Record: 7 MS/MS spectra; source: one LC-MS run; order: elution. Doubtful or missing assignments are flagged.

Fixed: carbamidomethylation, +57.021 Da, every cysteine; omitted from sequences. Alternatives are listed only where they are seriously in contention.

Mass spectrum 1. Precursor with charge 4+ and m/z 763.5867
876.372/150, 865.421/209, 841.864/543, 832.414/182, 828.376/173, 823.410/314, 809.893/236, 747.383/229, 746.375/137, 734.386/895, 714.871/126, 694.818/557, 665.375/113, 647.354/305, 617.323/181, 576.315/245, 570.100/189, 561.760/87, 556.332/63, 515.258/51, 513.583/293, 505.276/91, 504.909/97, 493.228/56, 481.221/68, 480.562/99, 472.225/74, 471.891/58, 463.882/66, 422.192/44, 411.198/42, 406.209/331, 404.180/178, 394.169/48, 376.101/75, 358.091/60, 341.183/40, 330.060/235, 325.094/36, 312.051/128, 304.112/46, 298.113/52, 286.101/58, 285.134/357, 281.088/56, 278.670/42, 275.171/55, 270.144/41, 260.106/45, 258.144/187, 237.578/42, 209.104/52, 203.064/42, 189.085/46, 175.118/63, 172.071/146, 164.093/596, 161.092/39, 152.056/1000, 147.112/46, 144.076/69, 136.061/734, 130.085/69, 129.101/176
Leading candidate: HFHASQCPRPTS[Phospho]PVSTDSNMSAAVMQK, favoured, 65% or HFHAS[Phospho]QCPRPTSPVSTDSNMSAAVMQK, outside chance, 20% or HFHASQCPRPT[Phospho]SPVSTDSNMSAAVMQK, outside chance, 10%
The doubt is over which residue is modified.
Source protein: Roundabout homolog 1 (ROBO1, Q9Y6N7)
Position in protein: 1431-1457
Ions assigned under the best match:
876.372/150 [b15-H2O²⁺], 865.421/209 [y8], 841.864/543 [b14²⁺], 832.414/182 [unknown], 828.376/173 [unknown], 823.410/314 [unknown], 809.893/236 [unknown], 747.383/229 [unknown], 746.375/137 [unknown], 734.386/895 [y7], 714.871/126 [unknown], 694.818/557 [b12-H3PO4²⁺], 665.375/113 [unknown], 647.354/305 [y6], 617.323/181 [unknown], 576.315/245 [y5], 570.100/189 [unknown], 561.760/87 [unknown], 556.332/63 [unknown], 515.258/51 [unknown], 513.583/293 [unknown], 505.276/91 [y4], 504.909/97 [unknown], 493.228/56 [b4], 481.221/68 [unknown], 480.562/99 [unknown], 472.225/74 [unknown], 471.891/58 [unknown], 463.882/66 [unknown], 422.192/44 [b3], 411.198/42 [unknown], 406.209/331 [y3], 404.180/178 [b3-H2O], 394.169/48 [unknown], 376.101/75 [unknown], 358.091/60 [unknown], 341.183/40 [unknown], 330.060/235 [unknown], 325.094/36 [unknown], 312.051/128 [unknown], 304.112/46 [STD internal], 298.113/52 [unknown], 286.101/58 [STD-H2O internal], 285.134/357 [b2], 281.088/56 [unknown], 278.670/42 [unknown], 275.171/55 [y2], 270.144/41 [unknown], 260.106/45 [unknown], 258.144/187 [y2-NH3], 237.578/42 [unknown], 209.104/52 [unknown], 203.064/42 [unknown], 189.085/46 [unknown], 175.118/63 [unknown], 172.071/146 [unknown], 164.093/596 [unknown], 161.092/39 [unknown], 152.056/1000 [unknown], 147.112/46 [y1], 144.076/69 [unknown], 136.061/734 [unknown], 130.085/69 [y1-NH3], 129.101/176 [y1-H2O]

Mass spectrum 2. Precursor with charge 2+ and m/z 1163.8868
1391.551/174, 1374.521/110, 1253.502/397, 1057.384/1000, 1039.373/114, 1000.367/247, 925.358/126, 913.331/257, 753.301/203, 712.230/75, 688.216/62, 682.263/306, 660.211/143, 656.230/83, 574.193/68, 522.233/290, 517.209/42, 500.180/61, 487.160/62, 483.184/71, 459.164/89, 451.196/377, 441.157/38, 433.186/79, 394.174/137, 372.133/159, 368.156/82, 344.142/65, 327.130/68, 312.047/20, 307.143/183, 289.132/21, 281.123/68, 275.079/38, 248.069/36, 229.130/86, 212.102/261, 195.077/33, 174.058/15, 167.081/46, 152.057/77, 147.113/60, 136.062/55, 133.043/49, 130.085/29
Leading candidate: [Acetyl]-MDPNCSCS[Phospho]PVGSCACAGSCK, favoured, 80% or [Acetyl]-MDPNCS[Phospho]CSPVGSCACAGSCK, outside chance, 20%
The doubt is over which residue is modified.
Source protein: Metallothionein-1X (MT1X, P80297)
Position in protein: 1-20
Ions assigned under the best match:
1391.551/174 [unknown], 1374.521/110 [unknown], 1253.502/397 [y12], 1057.384/1000 [y10], 1039.373/114 [y10-H2O], 1000.367/247 [y9], 925.358/126 [unknown], 913.331/257 [y8], 753.301/203 [y7], 712.230/75 [unknown], 688.216/62 [unknown], 682.263/306 [y6], 660.211/143 [b5], 656.230/83 [unknown], 574.193/68 [unknown], 522.233/290 [y5], 517.209/42 [unknown], 500.180/61 [b4], 487.160/62 [DPNC internal], 483.184/71 [unknown], 459.164/89 [PNCS internal], 451.196/377 [y4], 441.157/38 [unknown], 433.186/79 [y4-H2O], 394.174/137 [y3], 372.133/159 [PNC internal], 368.156/82 [unknown], 344.142/65 [unknown], 327.130/68 [DPN internal], 312.047/20 [unknown], 307.143/183 [y2], 289.132/21 [y2-H2O], 281.123/68 [unknown], 275.079/38 [NC internal], 248.069/36 [CS internal], 229.130/86 [unknown], 212.102/261 [PN internal], 195.077/33 [unknown], 174.058/15 [b1], 167.081/46 [unknown], 152.057/77 [unknown], 147.113/60 [y1], 136.062/55 [unknown], 133.043/49 [immonium C(cam)], 130.085/29 [y1-NH3]

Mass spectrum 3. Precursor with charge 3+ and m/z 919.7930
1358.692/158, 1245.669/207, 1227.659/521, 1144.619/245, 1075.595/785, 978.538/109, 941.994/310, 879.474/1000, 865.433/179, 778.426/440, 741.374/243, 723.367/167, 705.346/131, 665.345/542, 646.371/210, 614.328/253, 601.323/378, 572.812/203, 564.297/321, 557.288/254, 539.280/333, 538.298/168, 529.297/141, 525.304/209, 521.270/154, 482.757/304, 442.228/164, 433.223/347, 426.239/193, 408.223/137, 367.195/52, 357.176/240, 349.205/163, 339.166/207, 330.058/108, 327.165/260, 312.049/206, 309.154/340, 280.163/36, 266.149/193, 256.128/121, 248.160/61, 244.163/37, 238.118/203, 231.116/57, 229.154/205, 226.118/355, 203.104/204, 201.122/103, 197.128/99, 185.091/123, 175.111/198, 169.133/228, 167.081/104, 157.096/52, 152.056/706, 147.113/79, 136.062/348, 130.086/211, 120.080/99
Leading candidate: TTPSATSLPQTVVMTS[Phospho]PVTLTSQTTK, probable, 90%
Modifications: phosphorylation on S16
Precursor mass error: +0.6 ppm
Source protein: Cyclic AMP-dependent transcription factor ATF-1 (ATF1, P18846)
Position in protein: 183-208
Ions assigned:
1358.692/158 [unknown], 1245.669/207 [y12-H3PO4], 1227.659/521 [unknown], 1144.619/245 [y11-H3PO4], 1075.595/785 [y10], 978.538/109 [y9], 941.994/310 [unknown], 879.474/1000 [y8], 865.433/179 [unknown], 778.426/440 [y7], 741.374/243 [b8-H2O], 723.367/167 [unknown], 705.346/131 [unknown], 665.345/542 [y6], 646.371/210 [unknown], 614.328/253 [unknown], 601.323/378 [unknown], 572.812/203 [y11-H3PO4²⁺], 564.297/321 [y5], 557.288/254 [PSATSL internal], 539.280/333 [unknown], 538.298/168 [y10²⁺], 529.297/141 [y10-H2O²⁺], 525.304/209 [PQTVV internal], 521.270/154 [unknown], 482.757/304 [unknown], 442.228/164 [unknown], 433.223/347 [unknown], 426.239/193 [unknown], 408.223/137 [unknown], 367.195/52 [unknown], 357.176/240 [TPSA internal], 349.205/163 [y3], 339.166/207 [unknown], 330.058/108 [unknown], 327.165/260 [PQT internal], 312.049/206 [unknown], 309.154/340 [PQT-H2O internal], 280.163/36 [unknown], 266.149/193 [unknown], 256.128/121 [PSA internal], 248.160/61 [y2], 244.163/37 [unknown], 238.118/203 [PSA-H2O internal], 231.116/57 [unknown], 229.154/205 [unknown], 226.118/355 [unknown], 203.104/204 [b2], 201.122/103 [unknown], 197.128/99 [unknown], 185.091/123 [b2-H2O], 175.111/198 [y3²⁺], 169.133/228 [unknown], 167.081/104 [unknown], 157.096/52 [unknown], 152.056/706 [unknown], 147.113/79 [y1], 136.062/348 [unknown], 130.086/211 [y1-NH3], 120.080/99 [unknown]

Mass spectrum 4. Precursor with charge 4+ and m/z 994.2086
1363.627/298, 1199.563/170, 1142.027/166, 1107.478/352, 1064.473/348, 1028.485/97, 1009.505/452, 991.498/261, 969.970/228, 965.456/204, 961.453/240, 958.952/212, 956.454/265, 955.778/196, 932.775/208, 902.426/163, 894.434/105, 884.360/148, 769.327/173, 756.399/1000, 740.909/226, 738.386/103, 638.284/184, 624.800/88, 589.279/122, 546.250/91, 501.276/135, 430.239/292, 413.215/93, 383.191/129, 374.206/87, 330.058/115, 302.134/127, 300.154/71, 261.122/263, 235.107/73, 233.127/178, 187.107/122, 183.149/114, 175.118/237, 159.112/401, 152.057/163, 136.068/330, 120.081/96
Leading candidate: YPLGDGCSTLLADVLQTHNAAFQEHGAPSS[Phospho]PGTAPASR, probable, 85% or YPLGDGCSTLLADVLQTHNAAFQEHGAPS[Phospho]SPGTAPASR, outside chance, 5%
The doubt is over which residue is modified.
Modifications: phosphorylation on S30
Precursor mass error: -1.2 ppm
Source protein: Membrane-associated phosphatidylinositol transfer protein 2 (PITPNM2, Q9BZ72)
Position in protein: 791-828
Ions assigned under the best match:
1363.627/298 [b13], 1199.563/170 [unknown], 1142.027/166 [unknown], 1107.478/352 [y11], 1064.473/348 [b10], 1028.485/97 [b19²⁺], 1009.505/452 [y11-H3PO4], 991.498/261 [unknown], 969.970/228 [unknown], 965.456/204 [unknown], 961.453/240 [unknown], 958.952/212 [unknown], 956.454/265 [b27³⁺], 955.778/196 [unknown], 932.775/208 [b26³⁺], 902.426/163 [unknown], 894.434/105 [unknown], 884.360/148 [unknown], 769.327/173 [unknown], 756.399/1000 [y8], 740.909/226 [unknown], 738.386/103 [y8-H2O], 638.284/184 [unknown], 624.800/88 [unknown], 589.279/122 [unknown], 546.250/91 [b5], 501.276/135 [y5], 430.239/292 [y4], 413.215/93 [b4-H2O], 383.191/129 [PLGD internal], 374.206/87 [b3], 330.058/115 [unknown], 302.134/127 [unknown], 300.154/71 [LAD internal], 261.122/263 [b2], 235.107/73 [unknown], 233.127/178 [a2], 187.107/122 [unknown], 183.149/114 [unknown], 175.118/237 [y1], 159.112/401 [unknown], 152.057/163 [unknown], 136.068/330 [unknown], 120.081/96 [immonium F]

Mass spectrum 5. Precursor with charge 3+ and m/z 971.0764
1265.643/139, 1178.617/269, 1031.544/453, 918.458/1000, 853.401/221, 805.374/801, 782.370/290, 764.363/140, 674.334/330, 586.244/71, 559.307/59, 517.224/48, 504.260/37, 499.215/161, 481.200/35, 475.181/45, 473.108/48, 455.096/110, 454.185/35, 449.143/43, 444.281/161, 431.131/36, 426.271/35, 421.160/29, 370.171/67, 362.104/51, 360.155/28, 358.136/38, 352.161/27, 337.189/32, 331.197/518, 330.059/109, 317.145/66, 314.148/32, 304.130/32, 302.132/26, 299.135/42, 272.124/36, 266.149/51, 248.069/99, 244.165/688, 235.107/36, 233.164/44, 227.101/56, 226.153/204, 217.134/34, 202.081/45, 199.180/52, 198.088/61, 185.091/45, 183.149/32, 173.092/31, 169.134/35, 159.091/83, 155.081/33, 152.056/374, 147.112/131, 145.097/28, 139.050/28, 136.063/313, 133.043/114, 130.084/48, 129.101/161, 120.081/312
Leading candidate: GSATAES[Phospho]PVACSNSCSSFILMDDLSPK, probable, 90%
Modifications: phosphorylation on S7
Precursor mass error: -1.7 ppm
Source protein: PABIR family member 2 (PABIR2, Q7Z309)
Position in protein: 221-247
Ions assigned:
1265.643/139 [y11], 1178.617/269 [y10], 1031.544/453 [y9], 918.458/1000 [y8], 853.401/221 [b10-H3PO4], 805.374/801 [y7], 782.370/290 [b9-H3PO4], 764.363/140 [unknown], 674.334/330 [y6], 586.244/71 [b7-H3PO4], 559.307/59 [y5], 517.224/48 [b6], 504.260/37 [unknown], 499.215/161 [b6-H2O], 481.200/35 [unknown], 475.181/45 [unknown], 473.108/48 [unknown], 455.096/110 [unknown], 454.185/35 [unknown], 449.143/43 [CSNS internal], 444.281/161 [y4], 431.131/36 [unknown], 426.271/35 [y4-H2O], 421.160/29 [unknown], 370.171/67 [b5-H2O], 362.104/51 [MDD internal], 360.155/28 [LMD internal], 358.136/38 [unknown], 352.161/27 [unknown], 337.189/32 [unknown], 331.197/518 [y3], 330.059/109 [unknown], 317.145/66 [b4], 314.148/32 [unknown], 304.130/32 [unknown], 302.132/26 [TAE internal], 299.135/42 [b4-H2O], 272.124/36 [unknown], 266.149/51 [unknown], 248.069/99 [CS internal], 244.165/688 [y2], 235.107/36 [SF internal], 233.164/44 [unknown], 227.101/56 [unknown], 226.153/204 [y2-H2O], 217.134/34 [unknown], 202.081/45 [SN internal], 199.180/52 [unknown], 198.088/61 [b3-H2O], 185.091/45 [SP internal], 183.149/32 [unknown], 173.092/31 [AT internal], 169.134/35 [unknown], 159.091/83 [unknown], 155.081/33 [AT-H2O internal], 152.056/374 [unknown], 147.112/131 [y1], 145.097/28 [AT-CO internal], 139.050/28 [unknown], 136.063/313 [unknown], 133.043/114 [immonium C(cam)], 130.084/48 [y1-NH3], 129.101/161 [y1-H2O], 120.081/312 [immonium F]

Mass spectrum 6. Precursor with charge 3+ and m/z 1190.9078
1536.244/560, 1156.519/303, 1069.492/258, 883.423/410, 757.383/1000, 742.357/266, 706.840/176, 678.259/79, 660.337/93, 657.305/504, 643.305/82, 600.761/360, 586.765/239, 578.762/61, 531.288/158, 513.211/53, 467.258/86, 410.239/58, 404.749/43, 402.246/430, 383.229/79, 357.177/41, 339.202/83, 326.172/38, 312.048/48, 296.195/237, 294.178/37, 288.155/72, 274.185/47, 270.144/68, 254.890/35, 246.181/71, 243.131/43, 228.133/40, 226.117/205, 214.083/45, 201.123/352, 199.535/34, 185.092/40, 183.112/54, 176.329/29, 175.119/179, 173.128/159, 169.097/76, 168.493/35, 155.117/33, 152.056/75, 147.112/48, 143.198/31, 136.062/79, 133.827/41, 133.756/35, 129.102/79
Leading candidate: LSLSPALQDALHTFPQLQVEQSGEGS[Phospho]PEEGAVR, probable, 90%
Modifications: phosphorylation on S26
Precursor mass error: -0.7 ppm
Source protein: Proline-rich protein 12 (PRR12, Q9ULL5)
Position in protein: 1900-1932
Ions assigned:
1536.244/560 [b29-H3PO4²⁺], 1156.519/303 [y12-H3PO4], 1069.492/258 [y11-H3PO4], 883.423/410 [y9-H3PO4], 757.383/1000 [y7], 742.357/266 [unknown], 706.840/176 [unknown], 678.259/79 [unknown], 660.337/93 [y6], 657.305/504 [unknown], 643.305/82 [y6-NH3], 600.761/360 [unknown], 586.765/239 [unknown], 578.762/61 [y12-H3PO4²⁺], 531.288/158 [y5], 513.211/53 [unknown], 467.258/86 [PQLQ internal], 410.239/58 [PALQ internal], 404.749/43 [unknown], 402.246/430 [y4], 383.229/79 [b4-H2O], 357.177/41 [LQD internal], 339.202/83 [PQL internal], 326.172/38 [unknown], 312.048/48 [unknown], 296.195/237 [b3-H2O], 294.178/37 [unknown], 288.155/72 [SLS internal], 274.185/47 [y2], 270.144/68 [SLS-H2O internal], 254.890/35 [unknown], 246.181/71 [unknown], 243.131/43 [unknown], 228.133/40 [QV internal], 226.117/205 [PQ internal], 214.083/45 [unknown], 201.123/352 [b2], 199.535/34 [unknown], 185.092/40 [SP internal], 183.112/54 [b2-H2O], 176.329/29 [unknown], 175.119/179 [y1], 173.128/159 [a2], 169.097/76 [PA internal], 168.493/35 [unknown], 155.117/33 [unknown], 152.056/75 [unknown], 147.112/48 [unknown], 143.198/31 [unknown], 136.062/79 [unknown], 133.827/41 [unknown], 133.756/35 [unknown], 129.102/79 [unknown]

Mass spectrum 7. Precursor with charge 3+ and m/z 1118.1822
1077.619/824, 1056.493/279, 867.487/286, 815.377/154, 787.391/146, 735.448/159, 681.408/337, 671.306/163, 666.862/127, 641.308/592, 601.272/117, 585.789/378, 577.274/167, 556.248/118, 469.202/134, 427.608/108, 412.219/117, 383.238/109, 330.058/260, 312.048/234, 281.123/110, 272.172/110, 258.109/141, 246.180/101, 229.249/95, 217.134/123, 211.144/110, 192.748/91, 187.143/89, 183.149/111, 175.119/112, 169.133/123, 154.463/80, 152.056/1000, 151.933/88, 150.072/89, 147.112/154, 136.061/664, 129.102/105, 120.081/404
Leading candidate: FPSNLEVEAS[Phospho]PQASSAEVNAS[Phospho]PLWNLAHVK, uncertain, 50% or FPSNLEVEASPQAS[Phospho]SAEVNAS[Phospho]PLWNLAHVK, outside chance, 10% or FPSNLEVEASPQASS[Phospho]AEVNAS[Phospho]PLWNLAHVK, outside chance, 10% or FPSNLEVEAS[Phospho]PQAS[Phospho]SAEVNASPLWNLAHVK, outside chance, 5% or other, outside chance, 25%
The doubt is over which residue is modified.
Ions assigned under the best match:
1077.619/824 [y9], 1056.493/279 [b10-H3PO4], 867.487/286 [y7], 815.377/154 [unknown], 787.391/146 [b7], 735.448/159 [unknown], 681.408/337 [y6], 671.306/163 [b6-NH3], 666.862/127 [unknown], 641.308/592 [unknown], 601.272/117 [unknown], 585.789/378 [unknown], 577.274/167 [unknown], 556.248/118 [unknown], 469.202/134 [unknown], 427.608/108 [unknown], 412.219/117 [PSNL internal], 383.238/109 [y3], 330.058/260 [unknown], 312.048/234 [unknown], 281.123/110 [unknown], 272.172/110 [unknown], 258.109/141 [unknown], 246.180/101 [y2], 229.249/95 [unknown], 217.134/123 [a2], 211.144/110 [unknown], 192.748/91 [unknown], 187.143/89 [unknown], 183.149/111 [unknown], 175.119/112 [unknown], 169.133/123 [unknown], 154.463/80 [unknown], 152.056/1000 [unknown], 151.933/88 [unknown], 150.072/89 [unknown], 147.112/154 [y1], 136.061/664 [unknown], 129.102/105 [y1-H2O], 120.081/404 [immonium F]

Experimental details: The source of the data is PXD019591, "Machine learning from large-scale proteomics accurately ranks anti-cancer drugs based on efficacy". This sample is of Homo sapiens origin. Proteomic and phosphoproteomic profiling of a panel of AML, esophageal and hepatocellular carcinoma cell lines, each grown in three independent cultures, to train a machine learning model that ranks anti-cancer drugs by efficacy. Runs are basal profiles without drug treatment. Sample conditions: material: cancer cell line. The sample was digested using trypsin. Instrument = Q Exactive Plus.